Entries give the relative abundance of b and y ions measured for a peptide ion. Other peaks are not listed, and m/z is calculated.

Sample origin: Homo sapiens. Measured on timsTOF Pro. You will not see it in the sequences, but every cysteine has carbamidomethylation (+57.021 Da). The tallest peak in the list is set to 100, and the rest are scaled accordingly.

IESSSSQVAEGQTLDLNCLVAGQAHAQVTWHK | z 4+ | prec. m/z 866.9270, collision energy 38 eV
Peak: 330.166, Intensity: 78.4 "b3"
Peak: 417.198, Intensity: 5.4 "b4"
Peak: 470.251, Intensity: 49.7 "y3"
Peak: 571.299, Intensity: 68.9 "y4"
Peak: 591.262, Intensity: 31.1 "b6"
Peak: 631.823, Intensity: 42.5 "y11^2+"
Peak: 667.342, Intensity: 81.4 "y12^2+"
Peak: 670.367, Intensity: 62.3 "y5"
Peak: 716.876, Intensity: 88.0 "y13^2+"
Peak: 719.321, Intensity: 89.2 "b7"
Peak: 773.418, Intensity: 80.2 "y14^2+"
Peak: 818.389, Intensity: 41.9 "b8"
Peak: 853.433, Intensity: 100.0 "y15^2+"
Peak: 869.463, Intensity: 40.7 "y7"
Peak: 889.426, Intensity: 56.3 "b9"
Peak: 910.455, Intensity: 59.9 "y16^2+"
Peak: 966.997, Intensity: 82.0 "y17^2+"
Peak: 1006.522, Intensity: 44.3 "y8"
Peak: 1018.469, Intensity: 22.7 "b10"
Peak: 1024.510, Intensity: 74.8 "y18^2+"
Peak: 1075.490, Intensity: 46.7 "b11"
Peak: 1077.559, Intensity: 48.5 "y9"
Peak: 1081.052, Intensity: 74.8 "y19^2+"
Peak: 1131.576, Intensity: 31.7 "y20^2+"
Peak: 1195.605, Intensity: 50.3 "y21^2+"
Peak: 1203.549, Intensity: 38.9 "b12"
Peak: 1205.617, Intensity: 33.5 "y10"
Peak: 1224.116, Intensity: 49.7 "y22^2+"
Peak: 1288.637, Intensity: 58.1 "y23^2+"
Peak: 1333.676, Intensity: 58.1 "y12"

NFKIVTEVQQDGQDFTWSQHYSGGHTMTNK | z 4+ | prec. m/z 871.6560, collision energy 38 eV
Peak: 394.690, Intensity: 63.8 "y7^2+"
Peak: 466.266, Intensity: 100.0 "b8^2+"
Peak: 503.298, Intensity: 49.1 "b4"
Peak: 548.248, Intensity: 69.9 "y10^2+"
Peak: 594.325, Intensity: 45.4 "b10^2+"
Peak: 602.366, Intensity: 49.7 "b5"
Peak: 651.838, Intensity: 69.9 "b11^2+"
Peak: 703.414, Intensity: 59.5 "b6"
Peak: 724.323, Intensity: 60.7 "y13^2+"
Peak: 788.372, Intensity: 28.8 "y7"
Peak: 801.892, Intensity: 59.5 "b14^2+"
Peak: 817.362, Intensity: 60.7 "y14^2+"
Peak: 832.456, Intensity: 47.2 "b7"
Peak: 845.393, Intensity: 30.7 "y8"
Peak: 931.525, Intensity: 47.2 "b8"
Peak: 932.425, Intensity: 27.6 "y9"
Peak: 941.420, Intensity: 49.7 "y16^2+"
Peak: 998.934, Intensity: 47.9 "y17^2+"
Peak: 1059.583, Intensity: 43.6 "b9"
Peak: 1062.963, Intensity: 79.2 "y18^2+"
Peak: 1091.474, Intensity: 54.6 "y19^2+"
Peak: 1095.489, Intensity: 57.7 "y10"
Peak: 1148.987, Intensity: 62.0 "y20^2+"
Peak: 1187.642, Intensity: 42.3 "b10"
Peak: 1213.017, Intensity: 50.9 "y21^2+"
Peak: 1277.046, Intensity: 28.2 "y22^2+"
Peak: 1302.669, Intensity: 31.3 "b11"

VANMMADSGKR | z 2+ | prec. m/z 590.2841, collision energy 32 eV
Peak: 447.267, Intensity: 100.0 "y4"
Peak: 562.294, Intensity: 77.1 "y5"
Peak: 633.331, Intensity: 82.9 "y6"
Peak: 764.372, Intensity: 59.0 "y7"
Peak: 895.412, Intensity: 34.3 "y8"
Peak: 1009.455, Intensity: 48.6 "y9"

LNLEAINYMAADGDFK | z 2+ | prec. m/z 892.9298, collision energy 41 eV
Peak: 228.134, Intensity: 31.6 "b2"
Peak: 294.181, Intensity: 17.2 "y2"
Peak: 341.218, Intensity: 32.5 "b3"
Peak: 409.208, Intensity: 10.4 "y3"
Peak: 466.230, Intensity: 27.4 "y4"
Peak: 470.261, Intensity: 26.9 "b4"
Peak: 541.298, Intensity: 47.7 "b5"
Peak: 581.257, Intensity: 28.5 "y5"
Peak: 652.294, Intensity: 41.5 "y6"
Peak: 654.382, Intensity: 29.0 "b6"
Peak: 723.331, Intensity: 50.9 "y7"
Peak: 768.425, Intensity: 15.8 "b7"
Peak: 854.371, Intensity: 49.1 "y8"
Peak: 931.488, Intensity: 12.7 "b8"
Peak: 1017.435, Intensity: 41.7 "y9"
Peak: 1062.529, Intensity: 9.5 "b9"
Peak: 1131.478, Intensity: 100.0 "y10"
Peak: 1133.566, Intensity: 3.4 "b10"
Peak: 1204.603, Intensity: 1.1 "b11"
Peak: 1244.562, Intensity: 25.7 "y11"
Peak: 1315.599, Intensity: 19.3 "y12"
Peak: 1319.630, Intensity: 6.8 "b12"
Peak: 1376.651, Intensity: 1.3 "b13"
Peak: 1444.641, Intensity: 8.4 "y13"
Peak: 1491.678, Intensity: 0.4 "b14"
Peak: 1557.725, Intensity: 5.0 "y14"
Peak: 1638.747, Intensity: 2.4 "b15"
Peak: 1671.768, Intensity: 0.5 "y15"

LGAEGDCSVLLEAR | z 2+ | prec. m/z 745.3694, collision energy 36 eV
Peak: 375.199, Intensity: 100.0 "y3"
Peak: 488.283, Intensity: 97.1 "y4"
Peak: 543.241, Intensity: 58.7 "b6"
Peak: 601.367, Intensity: 63.0 "y5"
Peak: 703.272, Intensity: 28.3 "b7"
Peak: 787.467, Intensity: 52.9 "y7"
Peak: 947.498, Intensity: 8.7 "y8"
Peak: 1119.546, Intensity: 29.0 "y10"

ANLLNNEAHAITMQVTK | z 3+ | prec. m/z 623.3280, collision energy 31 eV
Peak: 248.160, Intensity: 63.6 "y2"
Peak: 299.171, Intensity: 25.3 "b3"
Peak: 347.229, Intensity: 45.3 "y3"
Peak: 475.287, Intensity: 34.7 "y4"
Peak: 550.300, Intensity: 27.6 "y10^2+"
Peak: 606.328, Intensity: 43.6 "y5"
Peak: 671.843, Intensity: 52.0 "y12^2+"
Peak: 707.376, Intensity: 37.8 "y6"
Peak: 728.864, Intensity: 84.4 "y13^2+"
Peak: 785.406, Intensity: 100.0 "y14^2+"
Peak: 820.460, Intensity: 15.6 "y7"
Peak: 841.948, Intensity: 10.7 "y15^2+"
Peak: 891.497, Intensity: 40.5 "y8"
Peak: 1028.556, Intensity: 84.9 "y9"
Peak: 1099.593, Intensity: 32.9 "y10"
Peak: 1228.635, Intensity: 29.3 "y11"

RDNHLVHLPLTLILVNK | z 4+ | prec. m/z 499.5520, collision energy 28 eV
Peak: 261.156, Intensity: 88.5 "y2"
Peak: 436.728, Intensity: 72.4 "b7^2+"
Peak: 473.308, Intensity: 44.3 "y4"
Peak: 493.270, Intensity: 100.0 "b8^2+"
Peak: 523.237, Intensity: 50.5 "b4"
Peak: 636.321, Intensity: 45.3 "b5"
Peak: 699.476, Intensity: 49.0 "y6"
Peak: 735.390, Intensity: 49.0 "b6"
Peak: 800.524, Intensity: 43.8 "y7"
Peak: 872.449, Intensity: 34.9 "b7"
Peak: 913.608, Intensity: 39.1 "y8"
Peak: 985.533, Intensity: 44.8 "b8"

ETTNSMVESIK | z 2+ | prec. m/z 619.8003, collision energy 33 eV
Peak: 347.229, Intensity: 82.8 "y3"
Peak: 476.271, Intensity: 75.9 "y4"
Peak: 575.340, Intensity: 79.3 "y5"
Peak: 706.380, Intensity: 43.1 "y6"
Peak: 793.412, Intensity: 100.0 "y7"
Peak: 1008.503, Intensity: 73.3 "y9"

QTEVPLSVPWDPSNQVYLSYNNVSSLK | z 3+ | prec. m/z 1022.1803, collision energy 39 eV
Peak: 458.225, Intensity: 40.7 "b4"
Peak: 755.393, Intensity: 42.2 "b7"
Peak: 761.415, Intensity: 29.6 "y7"
Peak: 854.462, Intensity: 100.0 "b8"
Peak: 906.960, Intensity: 60.0 "y16^2+"
Peak: 924.479, Intensity: 8.9 "y8"
Peak: 1011.511, Intensity: 53.3 "y9"
Peak: 1106.039, Intensity: 25.9 "y19^2+"
Peak: 1124.595, Intensity: 96.3 "y10"
Peak: 1252.621, Intensity: 43.7 "b11"
Peak: 1255.632, Intensity: 48.9 "y22^2+"
Peak: 1550.749, Intensity: 6.7 "b14"

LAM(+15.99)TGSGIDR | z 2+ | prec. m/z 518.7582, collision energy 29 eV
Peak: 290.146, Intensity: 60.2 "y2"
Peak: 460.251, Intensity: 100.0 "y4"
Peak: 547.283, Intensity: 48.2 "y5"
Peak: 604.305, Intensity: 65.0 "y6"
Peak: 705.353, Intensity: 88.1 "y7"
Peak: 852.388, Intensity: 39.2 "y8"
Peak: 923.425, Intensity: 98.6 "y9"

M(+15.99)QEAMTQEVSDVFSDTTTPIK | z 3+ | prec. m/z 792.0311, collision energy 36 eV
Peak: 357.250, Intensity: 95.2 "y3"
Peak: 505.264, Intensity: 95.2 "y9^2+"
Peak: 559.345, Intensity: 81.7 "y5"
Peak: 607.221, Intensity: 85.6 "b5"
Peak: 660.393, Intensity: 33.6 "y6"
Peak: 708.269, Intensity: 33.6 "b6"
Peak: 775.420, Intensity: 41.4 "y7"
Peak: 836.328, Intensity: 66.4 "b7"
Peak: 862.452, Intensity: 100.0 "y8"
Peak: 965.370, Intensity: 61.5 "b8"
Peak: 1009.520, Intensity: 93.3 "y9"
Peak: 1064.439, Intensity: 54.8 "b9"
Peak: 1151.471, Intensity: 66.4 "b10"
Peak: 1266.498, Intensity: 77.9 "b11"
Peak: 1310.647, Intensity: 49.0 "y12"

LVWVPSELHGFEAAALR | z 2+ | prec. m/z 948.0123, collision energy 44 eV
Peak: 399.239, Intensity: 61.2 "b3"
Peak: 430.277, Intensity: 100.0 "y4"
Peak: 498.307, Intensity: 67.0 "b4"
Peak: 777.425, Intensity: 37.9 "y7"
Peak: 811.435, Intensity: 85.4 "b7"
Peak: 834.447, Intensity: 75.7 "y8"
Peak: 971.506, Intensity: 75.7 "y9"
Peak: 1084.590, Intensity: 24.3 "y10"
Peak: 1397.717, Intensity: 67.0 "y13"
Peak: 1496.786, Intensity: 52.4 "y14"